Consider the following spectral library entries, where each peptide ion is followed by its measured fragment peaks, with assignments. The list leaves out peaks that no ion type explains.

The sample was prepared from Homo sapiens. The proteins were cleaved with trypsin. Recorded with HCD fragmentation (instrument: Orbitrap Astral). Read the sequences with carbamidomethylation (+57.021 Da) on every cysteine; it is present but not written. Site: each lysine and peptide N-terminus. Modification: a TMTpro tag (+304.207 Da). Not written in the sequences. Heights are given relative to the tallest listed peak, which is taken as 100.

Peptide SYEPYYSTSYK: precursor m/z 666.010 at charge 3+
136.075: 100 = Imm-Y
233.128: 16 = int PY-CO
261.122: 6 = int PY
392.246: 17 = b1
451.320: 31 = y1
555.310: 12 = b2
614.379: 23 = y2
656.358: 10 = a3
684.350: 96 = b3
701.413: 18 = y3
781.401: 15 = b4
889.490: 8 = y5
944.465: 66 = b5
Match confidence: confident

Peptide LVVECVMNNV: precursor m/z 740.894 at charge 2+
232.130: 12 = y2
418.300: 42 = b1
517.365: 100 = b2
616.436: 62 = b3
745.475: 61 = b4
877.512: 18 = a5
905.504: 60 = b5
1004.581: 15 = b6
Match confidence: confident

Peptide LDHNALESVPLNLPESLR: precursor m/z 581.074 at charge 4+
175.118: 16 = y1
325.187: 31 = int PLN
375.234: 15 = y3
392.717: 21 = b4 2+
428.234: 82 = b5 2+
549.295: 22 = b7 2+
583.807: 55 = b8-H2O 2+
592.813: 37 = b8 2+
601.329: 100 = y5
633.341: 26 = b9-H2O 2+
714.413: 12 = y6
828.451: 12 = y7
Match confidence: confident

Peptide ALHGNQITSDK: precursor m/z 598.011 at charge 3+
110.071: 45 = Imm-H
172.071: 7 = int GN
300.130: 9 = int GNQ
305.214: 17 = intact tag
313.700: 44 = b3 2+
342.210: 36 = b4 2+
376.250: 31 = b1
399.232: 79 = b5 2+
451.319: 41 = y1
454.257: 7 = b6-H2O 2+
454.748: 17 = b6-NH3 2+
461.340: 7 = a2
463.261: 100 = b6 2+
489.335: 64 = b2
566.345: 19 = y2
626.394: 25 = b3
653.377: 38 = y3
683.415: 7 = b4
736.411: 7 = y4-H2O
754.426: 61 = y4
797.458: 11 = b5
867.510: 15 = y5
Match confidence: confident